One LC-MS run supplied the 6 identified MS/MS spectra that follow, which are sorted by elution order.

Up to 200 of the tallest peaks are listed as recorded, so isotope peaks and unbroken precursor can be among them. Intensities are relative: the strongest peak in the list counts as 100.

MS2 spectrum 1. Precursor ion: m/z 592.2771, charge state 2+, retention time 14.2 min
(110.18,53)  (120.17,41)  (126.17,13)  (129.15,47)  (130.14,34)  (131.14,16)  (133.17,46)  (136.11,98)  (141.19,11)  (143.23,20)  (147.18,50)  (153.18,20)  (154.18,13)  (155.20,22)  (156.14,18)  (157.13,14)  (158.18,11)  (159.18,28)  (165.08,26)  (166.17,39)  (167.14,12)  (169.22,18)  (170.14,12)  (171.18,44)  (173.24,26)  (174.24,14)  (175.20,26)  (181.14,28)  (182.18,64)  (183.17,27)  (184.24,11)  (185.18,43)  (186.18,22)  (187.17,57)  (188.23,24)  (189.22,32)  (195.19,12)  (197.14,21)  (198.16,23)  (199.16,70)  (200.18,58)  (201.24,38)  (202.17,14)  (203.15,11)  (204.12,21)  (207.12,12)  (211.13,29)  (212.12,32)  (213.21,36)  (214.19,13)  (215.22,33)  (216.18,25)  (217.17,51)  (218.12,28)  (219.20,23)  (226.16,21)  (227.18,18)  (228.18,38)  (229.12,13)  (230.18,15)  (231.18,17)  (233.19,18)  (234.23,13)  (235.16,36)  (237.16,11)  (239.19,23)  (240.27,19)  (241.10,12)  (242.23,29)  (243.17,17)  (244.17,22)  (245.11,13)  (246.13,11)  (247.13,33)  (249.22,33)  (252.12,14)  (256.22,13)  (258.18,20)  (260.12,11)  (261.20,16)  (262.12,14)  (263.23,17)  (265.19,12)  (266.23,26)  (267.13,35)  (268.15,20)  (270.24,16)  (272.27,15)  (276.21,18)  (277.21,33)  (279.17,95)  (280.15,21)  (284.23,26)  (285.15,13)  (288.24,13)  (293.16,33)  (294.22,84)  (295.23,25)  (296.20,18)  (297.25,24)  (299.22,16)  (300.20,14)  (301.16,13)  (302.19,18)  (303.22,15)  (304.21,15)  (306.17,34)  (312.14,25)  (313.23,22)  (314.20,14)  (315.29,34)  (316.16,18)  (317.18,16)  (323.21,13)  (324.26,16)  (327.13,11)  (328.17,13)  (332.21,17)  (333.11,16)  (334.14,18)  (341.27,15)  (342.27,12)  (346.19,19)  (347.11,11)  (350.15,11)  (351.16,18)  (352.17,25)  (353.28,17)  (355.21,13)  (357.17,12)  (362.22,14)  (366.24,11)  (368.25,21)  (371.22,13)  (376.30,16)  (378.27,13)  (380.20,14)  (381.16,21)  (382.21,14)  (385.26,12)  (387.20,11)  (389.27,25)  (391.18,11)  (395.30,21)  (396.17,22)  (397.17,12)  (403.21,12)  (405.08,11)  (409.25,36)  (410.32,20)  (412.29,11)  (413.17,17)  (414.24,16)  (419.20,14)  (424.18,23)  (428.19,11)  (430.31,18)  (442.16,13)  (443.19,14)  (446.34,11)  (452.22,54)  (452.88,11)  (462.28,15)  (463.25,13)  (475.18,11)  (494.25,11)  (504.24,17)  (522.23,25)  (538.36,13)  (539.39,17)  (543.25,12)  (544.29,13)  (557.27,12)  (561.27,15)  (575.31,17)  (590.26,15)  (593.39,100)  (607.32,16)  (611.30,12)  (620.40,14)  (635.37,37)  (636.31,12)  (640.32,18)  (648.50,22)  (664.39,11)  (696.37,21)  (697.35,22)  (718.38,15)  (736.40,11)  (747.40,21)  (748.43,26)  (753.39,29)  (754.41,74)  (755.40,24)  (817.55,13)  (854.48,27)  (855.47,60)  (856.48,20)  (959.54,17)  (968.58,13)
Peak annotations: 147.18 -> y1 +K; 294.22 -> y2 +F; 409.25 -> y3 +D; 538.36 -> y4 +E; 696.37 -> y6 +GT; 753.39 -> y7 +G; 854.48 -> y8 +T; 217.17 -> b2 +ES; 129.15 -> y1-18; 199.16 -> b2-18; 189.22 -> a2; 302.19 -> a3; 120.17 -> immonium F
Rank 1: ESLTGGTEDFK
Chance of being right: 0.90
Modified residues: none
Formula: C50H78N12O21
Stretches of unproven order: E1-S2, G6-T7

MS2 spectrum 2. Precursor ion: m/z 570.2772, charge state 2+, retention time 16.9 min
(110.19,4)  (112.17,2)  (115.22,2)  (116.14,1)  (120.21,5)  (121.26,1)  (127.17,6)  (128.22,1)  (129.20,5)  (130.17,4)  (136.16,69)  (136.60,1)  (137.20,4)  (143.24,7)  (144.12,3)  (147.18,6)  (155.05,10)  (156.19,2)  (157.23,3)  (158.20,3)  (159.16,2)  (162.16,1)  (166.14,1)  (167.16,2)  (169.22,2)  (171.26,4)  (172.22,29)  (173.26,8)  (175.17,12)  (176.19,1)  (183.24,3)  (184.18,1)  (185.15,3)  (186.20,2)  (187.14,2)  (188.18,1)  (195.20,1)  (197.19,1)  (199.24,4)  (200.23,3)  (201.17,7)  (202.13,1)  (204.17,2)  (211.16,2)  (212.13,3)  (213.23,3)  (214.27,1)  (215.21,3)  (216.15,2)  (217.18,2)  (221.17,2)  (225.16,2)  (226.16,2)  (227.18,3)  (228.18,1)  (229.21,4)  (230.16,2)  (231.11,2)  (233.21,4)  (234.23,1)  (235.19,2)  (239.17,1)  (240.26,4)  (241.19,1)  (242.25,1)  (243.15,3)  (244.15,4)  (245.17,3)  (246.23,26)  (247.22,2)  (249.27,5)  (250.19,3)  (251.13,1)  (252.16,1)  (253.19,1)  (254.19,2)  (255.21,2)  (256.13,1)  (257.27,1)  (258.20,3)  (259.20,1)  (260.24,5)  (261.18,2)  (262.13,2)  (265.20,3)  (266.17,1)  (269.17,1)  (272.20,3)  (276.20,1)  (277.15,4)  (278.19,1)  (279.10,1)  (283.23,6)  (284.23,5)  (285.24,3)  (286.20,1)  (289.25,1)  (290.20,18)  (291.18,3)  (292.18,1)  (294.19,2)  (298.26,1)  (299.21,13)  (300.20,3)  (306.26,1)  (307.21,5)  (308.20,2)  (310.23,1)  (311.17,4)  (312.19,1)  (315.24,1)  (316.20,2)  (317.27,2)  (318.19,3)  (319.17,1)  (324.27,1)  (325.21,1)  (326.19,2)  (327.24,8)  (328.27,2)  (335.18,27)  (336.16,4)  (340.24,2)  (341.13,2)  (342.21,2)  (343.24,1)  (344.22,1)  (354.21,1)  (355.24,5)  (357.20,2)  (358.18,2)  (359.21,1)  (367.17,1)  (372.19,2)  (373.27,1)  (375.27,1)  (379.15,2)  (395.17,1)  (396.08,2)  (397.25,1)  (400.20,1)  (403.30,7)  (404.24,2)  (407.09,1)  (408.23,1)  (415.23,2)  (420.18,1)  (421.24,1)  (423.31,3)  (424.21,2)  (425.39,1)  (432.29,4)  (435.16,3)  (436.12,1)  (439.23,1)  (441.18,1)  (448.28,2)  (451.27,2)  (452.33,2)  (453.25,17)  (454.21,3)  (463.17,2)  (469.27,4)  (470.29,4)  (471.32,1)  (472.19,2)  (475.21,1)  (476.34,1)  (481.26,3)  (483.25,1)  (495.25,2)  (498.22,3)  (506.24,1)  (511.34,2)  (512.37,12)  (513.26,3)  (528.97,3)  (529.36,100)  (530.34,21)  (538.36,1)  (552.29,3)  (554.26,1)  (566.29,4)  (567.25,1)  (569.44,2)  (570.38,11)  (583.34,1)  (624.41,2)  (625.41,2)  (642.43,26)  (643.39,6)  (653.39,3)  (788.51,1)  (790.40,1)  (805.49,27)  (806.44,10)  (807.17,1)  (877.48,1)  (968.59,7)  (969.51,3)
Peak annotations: 175.17 -> y1 +R; 246.23 -> y2 +A; 432.29 -> y4 +GE; 529.36 -> y5 +P; 642.43 -> y6 +I; 805.49 -> y7 +Y; 968.59 -> y8 +Y; 172.22 -> b2 +GN; 335.18 -> b3 +Y; 498.22 -> b4 +Y; 158.20 -> y1-17; 229.21 -> y2-17; 512.37 -> y5-17; 625.41 -> y6-17; 155.05 -> b2-17; 317.27 -> b3-18; 318.19 -> b3-17; 481.26 -> b4-17; 307.21 -> a3; 470.29 -> a4; 136.16 -> immonium Y; 513.26 -> y5-17+i; 530.34 -> y5+i; 643.39 -> y6+i; 806.44 -> y7+i; 969.51 -> y8+i
Rank 1: GNYYIPGEAR
Chance of being right: 0.99
Modified residues: none
Formula: C51H74N14O16
Stretches of unproven order: G1-N2, G7-E8

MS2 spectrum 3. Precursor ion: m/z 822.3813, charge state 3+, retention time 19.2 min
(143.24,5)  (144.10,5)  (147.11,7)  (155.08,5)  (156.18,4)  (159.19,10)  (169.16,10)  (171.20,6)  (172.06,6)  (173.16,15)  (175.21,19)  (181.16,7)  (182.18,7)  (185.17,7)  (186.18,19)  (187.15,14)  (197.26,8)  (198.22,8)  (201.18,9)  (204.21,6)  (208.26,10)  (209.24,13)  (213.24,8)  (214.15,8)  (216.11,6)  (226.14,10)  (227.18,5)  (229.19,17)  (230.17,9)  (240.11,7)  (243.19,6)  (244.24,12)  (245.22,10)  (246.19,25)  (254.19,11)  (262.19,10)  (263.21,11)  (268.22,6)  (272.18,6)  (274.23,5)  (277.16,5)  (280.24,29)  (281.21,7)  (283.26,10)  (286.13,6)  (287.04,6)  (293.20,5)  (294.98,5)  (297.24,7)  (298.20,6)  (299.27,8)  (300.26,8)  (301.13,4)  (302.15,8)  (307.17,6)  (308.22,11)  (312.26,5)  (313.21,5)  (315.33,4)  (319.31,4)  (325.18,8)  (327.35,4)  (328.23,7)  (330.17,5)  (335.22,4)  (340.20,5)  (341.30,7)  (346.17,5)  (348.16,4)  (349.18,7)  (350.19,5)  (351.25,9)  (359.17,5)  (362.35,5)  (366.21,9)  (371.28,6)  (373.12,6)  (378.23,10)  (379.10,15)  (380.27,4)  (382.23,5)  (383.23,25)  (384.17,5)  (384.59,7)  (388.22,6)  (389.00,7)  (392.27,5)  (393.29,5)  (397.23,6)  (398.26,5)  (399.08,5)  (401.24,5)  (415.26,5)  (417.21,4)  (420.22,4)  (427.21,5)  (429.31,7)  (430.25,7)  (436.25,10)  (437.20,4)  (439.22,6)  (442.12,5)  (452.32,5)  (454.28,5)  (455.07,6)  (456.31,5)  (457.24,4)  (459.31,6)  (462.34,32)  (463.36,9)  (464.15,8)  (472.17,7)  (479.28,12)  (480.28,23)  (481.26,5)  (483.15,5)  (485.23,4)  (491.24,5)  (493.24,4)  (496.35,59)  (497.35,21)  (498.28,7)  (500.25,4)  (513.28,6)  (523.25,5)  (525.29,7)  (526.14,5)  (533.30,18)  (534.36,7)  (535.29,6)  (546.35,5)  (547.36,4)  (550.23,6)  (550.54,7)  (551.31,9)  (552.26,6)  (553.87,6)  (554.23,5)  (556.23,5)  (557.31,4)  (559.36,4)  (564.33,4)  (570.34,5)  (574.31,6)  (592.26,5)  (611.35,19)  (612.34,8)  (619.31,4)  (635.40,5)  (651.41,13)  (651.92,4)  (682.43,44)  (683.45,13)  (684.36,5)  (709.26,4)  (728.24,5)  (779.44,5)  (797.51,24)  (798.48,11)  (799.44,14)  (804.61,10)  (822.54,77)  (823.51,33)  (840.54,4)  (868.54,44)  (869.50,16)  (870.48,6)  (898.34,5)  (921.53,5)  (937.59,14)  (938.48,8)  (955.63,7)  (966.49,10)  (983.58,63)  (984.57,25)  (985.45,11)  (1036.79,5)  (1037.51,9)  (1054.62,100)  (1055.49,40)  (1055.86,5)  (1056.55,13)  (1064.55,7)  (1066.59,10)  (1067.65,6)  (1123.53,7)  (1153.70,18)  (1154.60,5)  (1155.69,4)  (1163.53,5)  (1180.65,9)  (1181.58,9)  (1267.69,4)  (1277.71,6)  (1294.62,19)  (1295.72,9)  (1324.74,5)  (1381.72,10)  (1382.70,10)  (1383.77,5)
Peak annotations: 175.21 -> y1 +R; 246.19 -> y2 +A; 383.23 -> y3 +H; 496.35 -> y4 +L; 611.35 -> y5 +D; 682.43 -> y6 +A; 797.51 -> y7 +D; 868.54 -> y8 +A; 983.58 -> y9 +D; 1054.62 -> y10 +A; 1153.70 -> y11 +V; 1267.69 -> y12 +N; 1324.74 -> y13 +G; 1381.72 -> y14 +G; 226.14 -> b2 +QP; 325.18 -> b3 +V; 840.54 -> b9; 799.44 -> b17^2; 229.19 -> y2-17; 966.49 -> y9-17; 1037.51 -> y10-17; 804.61 -> y16-18^2; 208.26 -> b2-18; 308.22 -> b3-17; 480.28 -> b5-17; 551.31 -> b6-17; 651.41 -> b7-18; 937.59 -> b10-18; 1066.59 -> b11-18; 1180.65 -> b13-18; 1294.62 -> b14-18; 479.28 -> b5-18 or y4-17; 384.17 -> y3+i; 481.26 -> b5-17+i; 612.34 -> y5+i; 683.45 -> y6+i; 798.48 -> y7+i; 869.50 -> y8+i; 984.57 -> y9+i; 1055.49 -> y10+i; 1067.65 -> b11-18+i; 1154.60 -> y11+i; 1295.72 -> b14-18+i; 1382.70 -> y14+i
Rank 1: QPVATATGNDEGGNVADADADLHAR
Chance of being right: 0.99
Modified residues: none
Formula: C99H157N33O41
Stretches of unproven order: Q1-P2, A4-N9, D10-E11

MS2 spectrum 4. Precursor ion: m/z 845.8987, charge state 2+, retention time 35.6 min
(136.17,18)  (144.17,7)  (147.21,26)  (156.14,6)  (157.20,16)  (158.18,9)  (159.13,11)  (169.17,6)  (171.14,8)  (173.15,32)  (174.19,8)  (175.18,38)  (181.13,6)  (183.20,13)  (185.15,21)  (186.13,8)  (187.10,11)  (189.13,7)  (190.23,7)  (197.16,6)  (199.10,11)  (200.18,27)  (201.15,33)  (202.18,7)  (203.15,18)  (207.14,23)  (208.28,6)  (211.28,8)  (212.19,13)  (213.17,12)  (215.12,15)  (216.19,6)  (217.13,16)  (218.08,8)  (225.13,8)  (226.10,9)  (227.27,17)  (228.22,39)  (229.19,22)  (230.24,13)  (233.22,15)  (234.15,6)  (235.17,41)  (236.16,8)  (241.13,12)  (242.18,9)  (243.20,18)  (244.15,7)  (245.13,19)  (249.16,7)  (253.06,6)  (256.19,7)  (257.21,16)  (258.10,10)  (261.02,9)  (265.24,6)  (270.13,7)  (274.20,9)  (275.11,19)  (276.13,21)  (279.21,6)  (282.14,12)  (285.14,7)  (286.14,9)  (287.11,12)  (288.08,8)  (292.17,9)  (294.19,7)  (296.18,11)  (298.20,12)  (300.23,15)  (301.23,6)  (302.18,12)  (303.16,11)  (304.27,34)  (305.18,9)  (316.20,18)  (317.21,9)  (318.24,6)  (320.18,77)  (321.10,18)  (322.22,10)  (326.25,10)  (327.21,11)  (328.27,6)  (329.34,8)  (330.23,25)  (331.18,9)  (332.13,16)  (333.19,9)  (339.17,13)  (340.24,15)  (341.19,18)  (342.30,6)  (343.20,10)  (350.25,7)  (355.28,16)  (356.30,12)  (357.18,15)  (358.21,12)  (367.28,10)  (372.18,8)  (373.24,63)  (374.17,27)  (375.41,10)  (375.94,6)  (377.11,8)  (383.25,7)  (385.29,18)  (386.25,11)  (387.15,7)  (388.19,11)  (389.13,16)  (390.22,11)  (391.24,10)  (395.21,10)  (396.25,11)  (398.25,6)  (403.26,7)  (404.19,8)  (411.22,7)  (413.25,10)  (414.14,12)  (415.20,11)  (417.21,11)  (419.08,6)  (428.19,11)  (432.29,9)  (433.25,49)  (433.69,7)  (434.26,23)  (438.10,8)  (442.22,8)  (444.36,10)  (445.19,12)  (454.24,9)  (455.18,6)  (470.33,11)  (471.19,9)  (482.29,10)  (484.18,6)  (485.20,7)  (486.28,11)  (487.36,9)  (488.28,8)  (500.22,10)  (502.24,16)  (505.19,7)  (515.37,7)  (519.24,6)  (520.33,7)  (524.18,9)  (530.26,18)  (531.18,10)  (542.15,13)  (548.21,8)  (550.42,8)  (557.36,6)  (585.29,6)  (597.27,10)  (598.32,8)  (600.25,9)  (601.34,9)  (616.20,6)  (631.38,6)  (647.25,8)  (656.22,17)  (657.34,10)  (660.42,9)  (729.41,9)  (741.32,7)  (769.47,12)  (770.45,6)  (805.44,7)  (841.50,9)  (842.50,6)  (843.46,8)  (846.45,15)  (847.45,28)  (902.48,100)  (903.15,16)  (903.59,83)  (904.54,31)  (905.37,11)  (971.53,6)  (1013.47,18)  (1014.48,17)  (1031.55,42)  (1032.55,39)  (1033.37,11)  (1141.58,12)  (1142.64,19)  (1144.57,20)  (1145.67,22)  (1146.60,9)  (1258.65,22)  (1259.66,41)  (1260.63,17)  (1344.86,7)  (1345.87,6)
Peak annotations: 175.18 -> y1 +R; 304.27 -> y2 +E; 548.21 -> y4 +DE; 805.44 -> y7 +SAV; 403.26 -> y7^2; 902.48 -> y8 +P; 1031.55 -> y9 +E; 1144.57 -> y10 +I; 173.15 -> b2 +DG; 320.18 -> b3 +F; 660.42 -> b6 +INI; 157.20 -> y1-18; 1013.47 -> y9-18; 302.18 -> b3-18; 292.17 -> a3; 519.24 -> a5; 433.25 -> y3 or b4; 530.26 -> b5-17 or y4-18; 1258.65 -> y11 or b12
Rank 1: DGFINIEPSAVDEER
Chance of being right: 0.99
Modified residues: none
Formula: C72H111N19O28
Stretches of unproven order: D1-G2, I4-N5, S9-V11, D12-E13

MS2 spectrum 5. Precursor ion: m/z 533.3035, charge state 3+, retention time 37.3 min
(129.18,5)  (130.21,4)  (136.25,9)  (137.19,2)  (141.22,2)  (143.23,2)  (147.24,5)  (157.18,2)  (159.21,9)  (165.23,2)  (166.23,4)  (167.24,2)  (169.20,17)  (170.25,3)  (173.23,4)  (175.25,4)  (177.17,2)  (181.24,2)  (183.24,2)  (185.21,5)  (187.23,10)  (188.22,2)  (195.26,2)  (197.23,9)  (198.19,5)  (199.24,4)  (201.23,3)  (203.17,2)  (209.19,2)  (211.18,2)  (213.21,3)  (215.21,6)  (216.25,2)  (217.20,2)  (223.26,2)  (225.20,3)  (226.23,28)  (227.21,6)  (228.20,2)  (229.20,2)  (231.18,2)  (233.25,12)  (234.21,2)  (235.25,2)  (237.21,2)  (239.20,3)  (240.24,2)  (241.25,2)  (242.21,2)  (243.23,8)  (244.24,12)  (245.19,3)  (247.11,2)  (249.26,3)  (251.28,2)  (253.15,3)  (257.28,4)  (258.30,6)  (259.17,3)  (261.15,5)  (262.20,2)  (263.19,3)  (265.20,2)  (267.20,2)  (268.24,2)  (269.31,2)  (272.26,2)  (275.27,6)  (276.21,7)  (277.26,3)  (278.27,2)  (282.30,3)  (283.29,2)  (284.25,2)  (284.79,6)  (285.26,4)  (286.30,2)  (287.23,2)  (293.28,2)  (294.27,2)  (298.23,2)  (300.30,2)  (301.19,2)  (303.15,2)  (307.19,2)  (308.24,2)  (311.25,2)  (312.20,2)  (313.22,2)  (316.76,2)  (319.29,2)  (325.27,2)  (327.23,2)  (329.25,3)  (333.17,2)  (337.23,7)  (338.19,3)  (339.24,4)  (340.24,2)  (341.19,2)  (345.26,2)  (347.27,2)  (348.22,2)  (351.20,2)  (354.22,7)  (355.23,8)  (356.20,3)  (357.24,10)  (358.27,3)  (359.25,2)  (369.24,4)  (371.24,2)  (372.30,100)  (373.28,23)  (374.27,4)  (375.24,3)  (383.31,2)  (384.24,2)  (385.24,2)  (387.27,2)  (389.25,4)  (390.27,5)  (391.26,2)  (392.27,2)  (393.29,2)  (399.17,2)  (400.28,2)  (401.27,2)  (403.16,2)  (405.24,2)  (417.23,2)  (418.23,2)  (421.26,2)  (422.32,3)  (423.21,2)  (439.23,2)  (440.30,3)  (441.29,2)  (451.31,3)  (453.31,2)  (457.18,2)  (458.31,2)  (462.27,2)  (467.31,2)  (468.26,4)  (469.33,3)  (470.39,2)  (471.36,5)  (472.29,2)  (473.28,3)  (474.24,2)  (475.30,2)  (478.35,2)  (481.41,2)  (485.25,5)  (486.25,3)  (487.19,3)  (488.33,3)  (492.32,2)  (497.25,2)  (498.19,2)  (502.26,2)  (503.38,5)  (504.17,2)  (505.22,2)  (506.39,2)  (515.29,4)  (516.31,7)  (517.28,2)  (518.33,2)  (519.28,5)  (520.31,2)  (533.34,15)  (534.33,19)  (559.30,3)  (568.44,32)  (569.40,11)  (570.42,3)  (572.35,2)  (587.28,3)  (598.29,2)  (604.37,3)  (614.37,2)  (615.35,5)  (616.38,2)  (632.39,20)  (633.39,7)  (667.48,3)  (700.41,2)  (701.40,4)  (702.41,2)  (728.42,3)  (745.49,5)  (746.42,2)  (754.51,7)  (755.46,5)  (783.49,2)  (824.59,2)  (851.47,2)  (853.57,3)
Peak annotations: 275.27 -> y2 +QK; 372.30 -> y3 +P; 471.36 -> y4 +V; 568.44 -> y5 +P; 667.48 -> y6 +V; 754.51 -> y7 +S; 853.57 -> y8 +V; 389.25 -> b3 +IFQ; 503.38 -> b4 +N; 632.39 -> b5 +E; 745.49 -> b6 +L; 243.23 -> b2-18; 244.24 -> b2-17; 233.25 -> a2; 373.28 -> y3+i; 472.29 -> y4+i; 569.40 -> y5+i; 633.39 -> b5+i; 746.42 -> b6+i; 755.46 -> y7+i
Rank 1: IFQNELVSVPVPQK
Chance of being right: 0.99
Modified residues: none
Formula: C74H120N18O21
Stretches of unproven order: I1-Q3, Q13-K14

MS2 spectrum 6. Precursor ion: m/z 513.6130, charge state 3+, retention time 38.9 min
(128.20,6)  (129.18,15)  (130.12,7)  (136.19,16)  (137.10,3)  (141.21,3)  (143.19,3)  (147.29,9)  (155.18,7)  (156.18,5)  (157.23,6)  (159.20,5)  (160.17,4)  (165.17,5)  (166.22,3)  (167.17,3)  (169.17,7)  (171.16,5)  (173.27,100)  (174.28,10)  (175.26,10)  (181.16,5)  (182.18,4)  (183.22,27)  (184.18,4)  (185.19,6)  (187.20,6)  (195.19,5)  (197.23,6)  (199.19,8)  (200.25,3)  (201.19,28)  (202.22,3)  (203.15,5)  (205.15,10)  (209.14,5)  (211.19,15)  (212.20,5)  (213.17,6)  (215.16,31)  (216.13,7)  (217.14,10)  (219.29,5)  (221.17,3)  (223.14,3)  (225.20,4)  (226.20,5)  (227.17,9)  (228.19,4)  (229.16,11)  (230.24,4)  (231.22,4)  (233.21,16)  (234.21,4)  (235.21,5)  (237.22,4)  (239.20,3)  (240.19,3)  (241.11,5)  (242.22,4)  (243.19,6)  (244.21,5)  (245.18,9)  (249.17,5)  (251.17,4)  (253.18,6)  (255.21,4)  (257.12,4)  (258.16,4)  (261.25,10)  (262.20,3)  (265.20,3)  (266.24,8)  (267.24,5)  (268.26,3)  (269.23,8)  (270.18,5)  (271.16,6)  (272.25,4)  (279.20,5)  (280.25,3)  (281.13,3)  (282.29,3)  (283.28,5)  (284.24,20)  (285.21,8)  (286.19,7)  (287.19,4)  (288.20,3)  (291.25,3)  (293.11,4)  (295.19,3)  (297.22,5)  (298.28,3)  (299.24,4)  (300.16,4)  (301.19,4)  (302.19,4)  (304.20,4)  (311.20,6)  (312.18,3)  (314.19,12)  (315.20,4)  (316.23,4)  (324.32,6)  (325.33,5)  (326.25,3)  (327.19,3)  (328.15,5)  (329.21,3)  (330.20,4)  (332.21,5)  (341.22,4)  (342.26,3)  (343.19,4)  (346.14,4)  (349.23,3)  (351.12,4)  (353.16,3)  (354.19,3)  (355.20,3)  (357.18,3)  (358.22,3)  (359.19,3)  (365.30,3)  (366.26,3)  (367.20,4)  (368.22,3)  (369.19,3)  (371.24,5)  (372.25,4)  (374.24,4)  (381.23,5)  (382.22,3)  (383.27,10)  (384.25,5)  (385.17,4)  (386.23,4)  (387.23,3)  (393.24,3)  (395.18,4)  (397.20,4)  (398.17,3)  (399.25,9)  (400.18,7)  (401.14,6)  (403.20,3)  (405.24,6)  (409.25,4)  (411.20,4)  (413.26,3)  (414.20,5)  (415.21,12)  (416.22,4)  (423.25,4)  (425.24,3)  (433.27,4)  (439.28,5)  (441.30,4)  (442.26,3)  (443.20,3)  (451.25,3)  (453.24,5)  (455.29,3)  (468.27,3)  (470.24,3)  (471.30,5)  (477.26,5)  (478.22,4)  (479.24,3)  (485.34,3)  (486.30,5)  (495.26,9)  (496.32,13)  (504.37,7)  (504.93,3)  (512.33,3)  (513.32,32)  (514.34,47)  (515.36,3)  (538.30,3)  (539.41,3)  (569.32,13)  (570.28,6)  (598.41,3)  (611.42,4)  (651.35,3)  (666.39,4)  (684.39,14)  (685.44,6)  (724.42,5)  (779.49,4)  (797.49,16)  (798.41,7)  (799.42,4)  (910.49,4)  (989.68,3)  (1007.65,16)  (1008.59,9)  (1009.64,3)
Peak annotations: 147.29 -> y1 +K; 284.24 -> y2 +H; 399.25 -> y3 +D; 569.32 -> y5 +GI; 684.39 -> y6 +D; 797.49 -> y7 +I; 1007.65 -> y9 +PI; 201.19 -> b2 +TV; 332.21 -> b3 +M; 433.27 -> b4 +T; 217.14 -> b4^2; 129.18 -> y1-18; 183.22 -> b2-18; 314.19 -> b3-18; 415.21 -> b4-18; 173.27 -> a2; 495.26 -> y4-17 or y9-18^2; 416.22 -> b4-18+i; 570.28 -> y5+i; 685.44 -> y6+i; 798.41 -> y7+i; 1008.59 -> y9+i
Rank 1: TVMTVPIIDGIDHK
Chance of being right: 0.99
Modified residues: none
Formula: C68H115N17O21S
Stretches of unproven order: T1-V2, P6-I7, G10-I11

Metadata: Species: Apis mellifera. Conditions of this sample: material: hemocytes; extract: cell-surface tryptic shaving peptides. The proteins had been digested by trypsin. Setup: Orbitrap Exploris 240, HCD. Fragment tolerance: 0.5 m/z.